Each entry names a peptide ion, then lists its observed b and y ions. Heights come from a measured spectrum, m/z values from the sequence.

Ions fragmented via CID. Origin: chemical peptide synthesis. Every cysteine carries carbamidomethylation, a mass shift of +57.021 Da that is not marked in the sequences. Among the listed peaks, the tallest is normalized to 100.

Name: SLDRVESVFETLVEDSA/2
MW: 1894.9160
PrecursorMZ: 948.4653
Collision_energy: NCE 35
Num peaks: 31
292.1139 2 y3+
316.1503 1 b3+
421.1565 18 y4+
472.2514 5 b4+
520.2249 12 y5+
571.3198 6 b5+
581.7906 6 b10++
632.3144 5 b11++
633.3090 12 y6+
700.3624 18 b6+
734.3567 23 y7+
738.3907 9 b13++
787.3945 4 b7+
790.8937 15 y14++
802.9119 20 b14++
860.4254 22 b15++
863.3993 30 y8+
886.4629 74 b8+
903.9415 100 b16++
1010.4677 38 y9+
1033.5312 17 b9+
1109.5361 8 y10+
1162.5739 28 b10+
1196.5681 11 y11+
1263.6216 16 b11+
1325.6107 4 y12+
1376.7056 35 b12+
1424.6791 4 y13+
1475.7740 50 b13+
1580.7803 3 y14+
1604.8167 9 b14+

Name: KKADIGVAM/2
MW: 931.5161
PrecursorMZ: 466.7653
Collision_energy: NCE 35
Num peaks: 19
150.0583 29 y1+
221.0954 57 y2+
222.1343 5 b4++
257.1972 4 b2+
307.1870 1 b6++
320.1638 3 y3+
328.2343 4 b3+
356.7213 10 b7++
392.2398 60 b8++
402.7178 2 y8++
443.2613 24 b4+
490.2694 9 y5+
556.3453 20 b5+
605.2963 1 y6+
613.3668 8 b6+
676.3334 2 y7+
712.4352 100 b7+
783.4723 48 b8+
804.4284 8 y8+

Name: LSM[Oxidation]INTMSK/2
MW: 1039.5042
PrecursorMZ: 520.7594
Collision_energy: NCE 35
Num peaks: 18
147.1128 1 y1+
201.1234 18 b2+
234.1448 15 y2+
347.1836 1 y6++
348.1588 27 b3+
365.1853 11 y3+
420.7013 96 y7++
461.2428 18 b4+
464.2173 73 y8++
466.2330 21 y4+
575.2858 7 b5+
580.2759 83 y5+
676.3334 7 b6+
693.3600 99 y6+
807.3739 7 b7+
840.3954 100 y7+
894.4059 5 b8+
927.4274 43 y8+

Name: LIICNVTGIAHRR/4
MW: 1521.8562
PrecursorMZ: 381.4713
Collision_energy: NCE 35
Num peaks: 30
111.0782 1 y2+++
166.1137 1 y2++
175.1190 1 y1+
180.4435 1 y4+++
218.1382 1 y5+++
227.1754 9 b2+
234.6431 1 y3++
237.1454 1 y6+++
270.1617 1 y4++
270.8279 6 y7+++
303.8508 4 y8+++
326.7037 1 y5++
331.2201 1 y2+
340.2595 2 b3+
341.8651 1 y9+++
355.2144 25 y6++
395.2086 1 y10+++
405.7383 100 y7++
432.9033 22 y11+++
450.2555 1 b12+++
455.2725 4 y8++
470.5980 2 y12+++
500.2901 4 b4+
512.2939 1 y9++
539.3161 1 y4+
592.3093 1 y10++
596.8290 1 b11++
614.3331 12 b5+
648.8513 1 y11++
713.4014 2 b6+

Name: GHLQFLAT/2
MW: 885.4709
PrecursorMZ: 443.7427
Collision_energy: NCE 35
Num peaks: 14
191.1026 18 y2+
195.0876 2 b2+
292.1530 1 b5++
304.1867 2 y3+
308.1717 1 b3+
348.6950 3 b6++
384.2136 72 b7++
415.2320 1 y7++
451.2551 5 y4+
579.3137 1 y5+
583.2987 7 b5+
692.3978 1 y6+
696.3828 52 b6+
767.4199 100 b7+

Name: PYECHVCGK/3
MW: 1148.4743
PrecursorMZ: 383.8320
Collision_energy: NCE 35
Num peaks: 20
147.1128 13 y1+
204.1343 8 y2+
232.1203 4 y4++
261.1234 16 b2+
300.6497 9 y5++
344.1314 30 b5++
364.1649 44 y3+
390.1660 4 b3+
393.6656 3 b6++
445.1864 37 y7++
463.2333 28 y4+
473.6809 32 b7++
502.1917 23 b8++
526.7180 100 y8++
550.1966 6 b4+
600.2922 11 y5+
687.2555 4 b5+
760.3229 5 y6+
786.3239 2 b6+
889.3655 1 y7+

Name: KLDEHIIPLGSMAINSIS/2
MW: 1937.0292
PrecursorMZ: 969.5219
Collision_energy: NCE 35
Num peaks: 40
357.2133 2 b3+
420.2089 1 y4+
486.2558 2 b4+
530.3135 1 b9++
533.2930 1 y5+
602.3402 1 b11++
604.3301 1 y6+
623.3148 3 b5+
667.8605 1 b12++
703.3790 6 b13++
726.8976 1 y14++
735.3705 1 y7+
736.3988 18 b6+
759.9211 6 b14++
791.4189 1 y15++
816.9425 11 b15++
822.4026 2 y8+
848.9324 1 y16++
849.4828 100 b7+
860.4586 29 b16++
879.4241 3 y9+
905.4744 1 y17++
917.0005 92 b17++
946.5356 4 b8+
992.5081 1 y10+
1059.6198 9 b9+
1089.5609 73 y11+
1116.6411 3 b10+
1202.6449 12 y12+
1203.6732 7 b11+
1315.7290 1 y13+
1334.7137 4 b12+
1405.7509 5 b13+
1452.7880 2 y14+
1518.8348 8 b14+
1581.8304 3 y15+
1632.8778 1 b15+
1696.8574 1 y16+
1719.9098 1 b16+
1809.9415 1 y17+

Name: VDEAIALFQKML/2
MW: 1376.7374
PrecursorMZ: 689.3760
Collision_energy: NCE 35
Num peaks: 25
215.1026 2 b2+
263.1424 10 y2+
344.1452 1 b3+
390.2278 1 y6++
391.2374 13 y3+
415.1823 7 b4+
482.2884 2 y8++
519.2960 10 y4+
528.2664 44 b5+
558.3084 100 b10++
582.3283 6 y10++
599.3035 29 b6+
623.8287 44 b11++
666.3643 45 y5+
712.3876 51 b7+
779.4484 12 y6+
850.4855 20 y7+
859.4560 14 b8+
963.5696 5 y8+
987.5146 23 b9+
1034.6067 5 y9+
1115.6095 56 b10+
1163.6493 1 y10+
1246.6500 12 b11+
1278.6763 1 y11+

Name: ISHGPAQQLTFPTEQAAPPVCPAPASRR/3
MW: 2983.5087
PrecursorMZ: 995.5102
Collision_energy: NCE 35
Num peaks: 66
282.1505 1 b6++
293.6746 1 y5++
329.1932 1 y6++
331.2201 1 y2+
338.1823 8 b3+
346.1797 1 b7++
377.7196 8 y7++
395.2037 12 b4+
410.2090 1 b8++
418.2521 1 y3+
457.7349 11 y8++
489.2892 1 y4+
492.2565 2 b5+
507.2691 2 y9++
517.2749 1 b10++
555.7955 7 y10++
563.2936 5 b6+
586.3420 3 y5+
590.8091 1 b11++
604.3218 62 y11++
639.8404 15 y12++
657.3791 1 y6+
675.3589 11 y13++
691.3522 11 b7+
739.3882 18 y14++
754.3806 6 b14++
754.4318 6 y7+
803.9095 5 y15++
818.4099 1 b15++
819.4108 13 b8+
854.4334 4 y16++
889.4470 2 b17++
902.9598 90 y17++
914.4625 11 y8+
932.4948 28 b9+
937.9734 2 b18++
976.4940 41 y18++
986.4998 5 b19++
1013.5309 1 y9+
1027.0178 100 y19++
1033.5425 12 b10+
1036.0339 1 b20++
1110.5836 4 y10+
1116.0493 1 b21++
1164.5757 1 b22++
1180.6110 16 b11+
1200.0942 1 b23++
1207.6365 10 y11+
1248.6206 9 b24++
1277.6637 1 b12+
1278.6736 3 y12+
1284.1392 1 b25++
1327.6552 1 b26++
1349.7107 1 y13+
1378.7114 2 b13+
1436.2196 2 y27++
1477.7693 4 y14+
1507.7540 6 b14+
1606.8119 1 y15+
1635.8125 1 b15+
1706.8496 3 b16+
1707.8595 2 y16+
1777.8867 25 b17+
1804.9122 1 y17+
1874.9396 1 b18+
1951.9807 1 y18+

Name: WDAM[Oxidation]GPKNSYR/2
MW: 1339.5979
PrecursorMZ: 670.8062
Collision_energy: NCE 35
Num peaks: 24
302.1135 3 b2+
334.1797 1 y5++
338.1823 2 y2+
373.1506 6 b3+
411.2169 5 y7++
425.2143 5 y3+
458.7027 1 b8++
484.7346 5 y8++
502.2187 3 b9++
520.1860 100 b4+
520.2531 100 y9++
539.2573 10 y4+
577.7666 8 y10++
583.7504 1 b10++
674.2603 1 b6+
764.4050 10 y6+
802.3552 2 b7+
821.4265 22 y7+
916.3982 2 b8+
968.4619 3 y8+
1003.4302 1 b9+
1039.4989 2 y9+
1154.5259 1 y10+
1166.4935 4 b10+